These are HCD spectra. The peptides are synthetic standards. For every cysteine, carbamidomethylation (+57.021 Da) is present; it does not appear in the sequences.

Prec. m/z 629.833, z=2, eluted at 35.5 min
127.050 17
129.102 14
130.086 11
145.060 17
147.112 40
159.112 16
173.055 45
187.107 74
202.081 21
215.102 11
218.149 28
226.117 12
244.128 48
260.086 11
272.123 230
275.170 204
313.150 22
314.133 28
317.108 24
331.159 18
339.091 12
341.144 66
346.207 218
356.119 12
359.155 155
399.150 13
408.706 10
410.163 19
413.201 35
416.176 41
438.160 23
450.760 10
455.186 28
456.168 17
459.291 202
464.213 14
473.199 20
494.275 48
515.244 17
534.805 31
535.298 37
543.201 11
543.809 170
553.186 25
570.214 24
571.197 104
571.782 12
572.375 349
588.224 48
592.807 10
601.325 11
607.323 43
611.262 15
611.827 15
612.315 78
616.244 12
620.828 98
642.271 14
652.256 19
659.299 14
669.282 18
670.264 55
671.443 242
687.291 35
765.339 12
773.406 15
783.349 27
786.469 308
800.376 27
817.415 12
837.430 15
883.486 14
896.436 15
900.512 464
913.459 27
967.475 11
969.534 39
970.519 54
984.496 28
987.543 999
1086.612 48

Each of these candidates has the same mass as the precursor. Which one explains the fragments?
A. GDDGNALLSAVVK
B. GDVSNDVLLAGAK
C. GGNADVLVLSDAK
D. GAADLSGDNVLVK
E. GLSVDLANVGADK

Select B (GDVSNDVLLAGAK).

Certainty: high
Interpreted peaks:
| m/z | ion |
|---|---|
| 147.112 | y1 +K |
| 218.149 | y2 +A |
| 275.170 | y3 +G |
| 346.207 | y4 +A |
| 459.291 | y5 +L |
| 572.375 | y6 +L |
| 671.443 | y7 +V |
| 786.469 | y8 +D |
| 900.512 | y9 +N |
| 450.760 | y9 2+ |
| 987.543 | y10 +S |
| 494.275 | y10 2+ |
| 1086.612 | y11 +V |
| 543.809 | y11 2+ |
| 601.325 | y12 2+ +D |
| 173.055 | b2 +GD |
| 272.123 | b3 +V |
| 359.155 | b4 +S |
| 473.199 | b5 +N |
| 588.224 | b6 +D |
| 687.291 | b7 +V |
| 800.376 | b8 +L |
| 913.459 | b9 +L |
| 984.496 | b10 +A |
| 129.102 | y1-H2O |
| 130.086 | y1-NH3 |
| 883.486 | y9-NH3 |
| 969.534 | y10-H2O |
| 970.519 | y10-NH3 |
| 534.805 | y11-H2O 2+ |
| 535.298 | y11-NH3 2+ |
| 592.807 | y12-NH3 2+ |
| 341.144 | b4-H2O |
| 455.186 | b5-H2O |
| 456.168 | b5-NH3 |
| 570.214 | b6-H2O |
| 571.197 | b6-NH3 |
| 669.282 | b7-H2O |
| 670.264 | b7-NH3 |
| 783.349 | b8-NH3 |
| 896.436 | b9-NH3 |
| 967.475 | b10-NH3 |
| 145.060 | a2 |
| 244.128 | a3 |
| 331.159 | a4 |
| 659.299 | a7 |
| 620.828 | precursor-H2O 2+ |
| 159.112 | int. VS-CO |
| 187.107 | int. VS |
| 202.081 | int. SN |
| 215.102 | int. DV |
| 317.108 | int. SND |
| 416.176 | int. DVSN |